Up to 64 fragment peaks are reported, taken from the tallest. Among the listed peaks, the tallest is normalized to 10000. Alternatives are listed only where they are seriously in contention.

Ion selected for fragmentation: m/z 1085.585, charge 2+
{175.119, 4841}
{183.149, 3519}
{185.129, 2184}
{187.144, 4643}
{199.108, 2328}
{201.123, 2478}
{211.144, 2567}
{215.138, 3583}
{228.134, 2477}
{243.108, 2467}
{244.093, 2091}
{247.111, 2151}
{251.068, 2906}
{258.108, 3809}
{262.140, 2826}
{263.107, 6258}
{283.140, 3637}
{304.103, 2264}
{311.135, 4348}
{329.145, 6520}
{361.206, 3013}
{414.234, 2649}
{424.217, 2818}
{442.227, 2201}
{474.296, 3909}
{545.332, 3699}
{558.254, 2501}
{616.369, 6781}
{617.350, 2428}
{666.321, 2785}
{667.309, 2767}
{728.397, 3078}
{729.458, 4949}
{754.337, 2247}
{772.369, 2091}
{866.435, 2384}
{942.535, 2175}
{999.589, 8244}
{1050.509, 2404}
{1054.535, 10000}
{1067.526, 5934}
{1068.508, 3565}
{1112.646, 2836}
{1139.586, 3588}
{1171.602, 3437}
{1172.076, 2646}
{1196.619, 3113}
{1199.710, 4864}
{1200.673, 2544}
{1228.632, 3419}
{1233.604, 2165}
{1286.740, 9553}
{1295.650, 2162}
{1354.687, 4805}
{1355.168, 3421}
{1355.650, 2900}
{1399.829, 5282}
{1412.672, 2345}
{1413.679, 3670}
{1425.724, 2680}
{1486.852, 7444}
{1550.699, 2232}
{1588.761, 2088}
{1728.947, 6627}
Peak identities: y2 +DK 262.14, y3 +V 361.21, y4 +L 474.30, y5 +A 545.33, y6 +A 616.37, y7 +I 729.46, y10 +GNV 999.59, y11 +L 1112.65, y12 +S 1199.71, y13 +S 1286.74, y14 +L 1399.83, y15 +S 1486.85, y17 +NQ 1728.95, b3 +EGA 258.11, b4 +A 329.15, b5 +I 442.23, b12 1171.60, b13 +G 1228.63, b4-H2O 311.14, b5-H2O 424.22, b7-H2O 666.32, b7-NH3 667.31, b8-NH3 754.34, b9-H2O 866.44, a5 414.23, int(AI) 185.13, int(SL) 201.12, int(IN) 228.13, int(NQ) 243.11
Rank 1: EGAAINQSLSSLGNVIAALVDK (confidence 99%)
Calculated mass: 2169.1641 Da; Matched intensity: 51%; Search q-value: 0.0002; Neutral mass: 2169.155 Da; Stretches of unproven order: E1-A3, N6-Q7, N14-V15, D21-K22

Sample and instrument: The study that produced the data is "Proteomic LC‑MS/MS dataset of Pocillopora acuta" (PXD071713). Source species: Pocillopora acuta. Proteins were digested with trypsin. The fragmentation method was HCD, and the measurements were made on Q Exactive HF.